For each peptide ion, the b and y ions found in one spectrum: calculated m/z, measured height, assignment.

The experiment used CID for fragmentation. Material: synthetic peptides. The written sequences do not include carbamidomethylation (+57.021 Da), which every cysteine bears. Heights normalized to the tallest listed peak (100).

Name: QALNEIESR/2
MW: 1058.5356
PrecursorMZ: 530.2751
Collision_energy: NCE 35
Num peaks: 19
175.1190 4 y1
200.1030 8 b2
252.6425 1 y4++
262.1510 54 y2
313.1870 11 b3
374.1852 12 y6++
391.1936 100 y3
427.2299 2 b4
430.7273 20 y7++
466.2458 1 y8++
504.2776 94 y4
556.2725 4 b5
633.3203 43 y5
669.3566 4 b6
747.3632 47 y6
798.3992 6 b7
860.4472 28 y7
885.4312 1 b8
931.4843 2 y8

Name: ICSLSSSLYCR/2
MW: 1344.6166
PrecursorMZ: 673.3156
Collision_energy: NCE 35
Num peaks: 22
274.1220 24 b2
335.1496 15 y2
361.1540 18 b3
393.1842 1 y6++
474.2381 9 b4
493.2422 1 y8++
498.2129 38 y3
536.7582 2 y9++
561.2701 6 b5
611.2970 16 y4
616.7736 39 y10++
648.3021 5 b6
698.3290 30 y5
735.3342 3 b7
785.3610 58 y6
848.4182 8 b8
872.3931 80 y7
985.4772 24 y8
1011.4816 5 b9
1072.5092 100 y9
1171.5122 3 b10
1232.5398 3 y10

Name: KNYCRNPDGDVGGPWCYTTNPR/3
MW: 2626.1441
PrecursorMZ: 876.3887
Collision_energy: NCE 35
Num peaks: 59
243.1452 1 b2
272.1717 11 y2
376.1903 1 y6++
386.2146 7 y3
406.2085 1 b3
418.6952 3 b6++
456.2056 3 y7++
467.2216 2 b7++
487.2623 17 y4
524.7351 31 b8++
549.2453 4 y8++
553.2458 5 b9++
566.2391 3 b4
588.3100 35 y5
597.7717 35 y9++
610.7593 51 b10++
626.2824 11 y10++
654.7932 4 y11++
660.2935 41 b11++
688.8042 13 b12++
704.3273 11 y12++
717.3149 31 b13++
722.3403 8 b5
751.3734 67 y6
761.8408 18 y13++
765.8413 10 b14++
790.3516 7 y14++
836.3832 32 b6
858.8810 65 b15++
896.3914 13 y16++
911.4040 71 y7
933.4360 2 b7
938.8963 23 b16++
1020.4280 18 b17++
1031.4634 9 y18++
1048.4629 21 b8
1070.9518 13 b18++
1097.4833 22 y8
1105.4844 5 b9
1111.4788 14 y19++
1121.4757 7 b19++
1178.4971 41 b20++
1193.0104 46 y20++
1194.5360 57 y9
1220.5114 20 b10
1227.0236 6 b21++
1250.0319 100 y21++
1251.5575 46 y10
1308.5790 61 y11
1319.5797 13 b11
1376.6012 12 b12
1407.6473 45 y12
1433.6227 19 b13
1522.6743 3 y13
1530.6754 1 b14
1579.6958 27 y14
1694.7228 1 y15
1791.7755 1 y16
1905.8185 1 y17

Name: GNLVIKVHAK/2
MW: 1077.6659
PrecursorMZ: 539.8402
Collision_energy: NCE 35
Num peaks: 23
172.0717 17 b2
218.1499 8 y2
285.1557 50 b3
291.6897 1 y5++
313.2052 1 b6++
348.2318 1 y6++
355.2088 14 y3
384.2242 23 b4
397.7660 14 y7++
431.2689 4 b8++
454.2773 61 y4
454.3080 61 y8++
466.7874 12 b9++
497.3082 13 b5
511.3295 8 y9++
582.3722 38 y5
625.4032 2 b6
695.4563 100 y6
724.4716 14 b7
794.5247 47 y7
861.5305 17 b8
907.6088 5 y8
932.5676 16 b9

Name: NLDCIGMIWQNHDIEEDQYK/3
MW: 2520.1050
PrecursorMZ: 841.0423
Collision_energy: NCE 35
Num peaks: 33
310.1761 1 y2
343.1612 16 b3
438.2347 4 y3
503.1919 12 b4
520.2325 1 y8++
553.2617 7 y4
616.2759 31 b5
645.7835 3 y10++
673.2974 7 b6
682.3043 5 y5
709.8127 9 y11++
799.3480 12 b13++
802.8524 98 y12++
804.3379 38 b7
811.3469 12 y6
859.3945 41 y13++
917.4219 24 b8
920.4113 6 b15++
924.4309 15 y7
924.9147 15 y14++
1039.4579 6 y8
1042.4460 3 b17++
1089.9828 100 y17++
1103.5012 9 b9
1176.5167 4 y9
1188.0070 2 b19++
1204.0383 2 y19++
1231.5598 2 b10
1290.5597 2 y10
1418.6183 1 y11
1482.6616 1 b12
1604.6976 1 y12
1905.8436 1 y15

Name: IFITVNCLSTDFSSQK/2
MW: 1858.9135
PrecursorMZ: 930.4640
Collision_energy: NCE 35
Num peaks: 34
261.1598 1 b2
275.1714 1 y2
362.2034 11 y3
374.2438 5 b3
449.2354 19 y4
450.2089 4 y8++
475.2915 6 b4
574.3599 11 b5
586.7662 1 y10++
596.3038 16 y5
643.7877 2 y11++
688.4028 5 b6
693.3219 3 y12++
711.3308 22 y6
743.8458 13 y13++
800.3878 32 y14++
812.3785 26 y7
848.4335 7 b7
873.9220 3 y15++
899.4105 68 y8
961.5176 8 b8
1012.4946 27 y9
1048.5496 3 b9
1149.5973 2 b10
1172.5253 28 y10
1264.6241 8 b11
1286.5681 100 y11
1385.6366 17 y12
1411.6926 9 b12
1486.6842 32 y13
1498.7246 5 b13
1585.7567 1 b14
1599.7683 5 y14
1713.8153 4 b15

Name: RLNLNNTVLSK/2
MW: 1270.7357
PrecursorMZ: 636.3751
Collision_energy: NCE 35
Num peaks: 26
234.1448 30 y2
270.1924 2 b2
306.1848 1 b5++
347.2289 40 y3
363.2063 3 b6++
384.2354 4 b3
388.2191 1 y7++
413.7301 28 b7++
446.2973 12 y4
463.2643 5 b8++
497.3195 6 b4
501.7826 1 y9++
519.8063 3 b9++
547.3450 6 y5
563.3224 5 b10++
611.3624 10 b5
661.3879 3 y6
725.4053 12 b6
775.4308 3 y7
826.4530 28 b7
888.5149 2 y8
925.5214 100 b8
1002.5579 2 y9
1038.6055 98 b9
1115.6418 4 y10
1125.6375 32 b10